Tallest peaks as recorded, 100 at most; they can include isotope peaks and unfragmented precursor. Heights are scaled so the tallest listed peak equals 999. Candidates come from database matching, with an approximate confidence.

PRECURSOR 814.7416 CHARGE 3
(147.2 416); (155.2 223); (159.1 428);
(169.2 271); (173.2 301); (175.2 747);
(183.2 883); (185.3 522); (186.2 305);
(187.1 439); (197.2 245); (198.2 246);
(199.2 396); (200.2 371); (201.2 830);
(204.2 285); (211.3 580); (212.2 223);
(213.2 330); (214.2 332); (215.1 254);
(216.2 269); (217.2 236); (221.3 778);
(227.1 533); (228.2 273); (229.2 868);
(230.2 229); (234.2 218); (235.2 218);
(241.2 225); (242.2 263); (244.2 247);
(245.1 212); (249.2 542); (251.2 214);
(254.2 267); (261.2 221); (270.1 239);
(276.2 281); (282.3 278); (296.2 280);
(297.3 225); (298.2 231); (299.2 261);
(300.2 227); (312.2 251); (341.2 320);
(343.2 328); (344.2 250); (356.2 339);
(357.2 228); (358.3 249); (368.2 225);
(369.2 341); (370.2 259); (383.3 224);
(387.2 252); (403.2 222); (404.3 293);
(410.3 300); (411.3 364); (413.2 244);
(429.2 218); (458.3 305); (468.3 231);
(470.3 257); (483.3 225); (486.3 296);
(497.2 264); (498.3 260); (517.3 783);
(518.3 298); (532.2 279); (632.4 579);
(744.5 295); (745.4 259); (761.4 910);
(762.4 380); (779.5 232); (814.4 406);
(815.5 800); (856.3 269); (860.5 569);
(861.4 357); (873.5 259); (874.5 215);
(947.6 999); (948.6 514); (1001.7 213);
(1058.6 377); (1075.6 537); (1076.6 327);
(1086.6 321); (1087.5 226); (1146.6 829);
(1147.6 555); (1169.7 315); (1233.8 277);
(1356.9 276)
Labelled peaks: {"175.2": "y1", "276.2": "y2", "404.3": "y3", "517.3": "y4", "632.4": "y5", "761.4": "y6", "860.5": "y7", "947.6": "y8", "1075.6": "y9", "1146.6": "y10", "1356.9": "y12", "229.2": "b2", "429.2": "b4", "873.5": "b8", "1086.6": "b10", "387.2": "y3-NH3", "411.3": "b4-H2O", "201.2": "a2", "518.3": "y4 isotope", "762.4": "y6 isotope", "861.4": "y7 isotope", "948.6": "y8 isotope", "1076.6": "y9 isotope", "1087.5": "b10 isotope", "1147.6": "y10 isotope"}
Candidate peptides:
1. EVLSSNNEVNPLAQSVEDLQTR: high
Formula: C101H168N30O40
Error: -0.2 ppm
Intensity explained: 35%
Cleavages seen: 14 of 21
From protein: Transport and Golgi organization protein 1 isoform X1 (LOC412103, A0A7M7L661)
Observed mass: 2441.203 Da
Residues whose order the peaks leave open: E1-V2, L3-S4, S5-E8, V9-N10, P11-L12

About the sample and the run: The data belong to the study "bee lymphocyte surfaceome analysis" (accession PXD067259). The specimen is from Apis mellifera. Conditions of this sample: material: hemocytes; extract: cell-surface tryptic shaving peptides. Protease used: trypsin. Setup: Orbitrap Exploris 240, HCD. Low-resolution MS/MS; allow 0.5 m/z on fragment masses.